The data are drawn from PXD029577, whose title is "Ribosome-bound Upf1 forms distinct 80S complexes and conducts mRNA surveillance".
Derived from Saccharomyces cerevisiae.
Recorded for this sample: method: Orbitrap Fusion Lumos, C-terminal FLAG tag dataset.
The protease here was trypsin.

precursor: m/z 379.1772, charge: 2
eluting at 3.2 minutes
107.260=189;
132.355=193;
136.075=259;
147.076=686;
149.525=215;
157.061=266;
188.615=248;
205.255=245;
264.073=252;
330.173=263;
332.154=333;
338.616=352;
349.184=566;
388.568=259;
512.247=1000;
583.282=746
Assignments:
ion	m/z
y3 +SSR	349.184
y4 +Y	512.247
y5 +A	583.282
y3-NH3	332.154
b2-H2O	157.061
a2	147.076
imm. Y	136.075
Putative IDs:
  SSAYSSR (99%)
Modified residues: none
Precursor error: -0.5 ppm
Bond coverage: 3 of 6
Protein's organism: Saccharomyces cerevisiae
Residues whose order the peaks leave open: S5-R7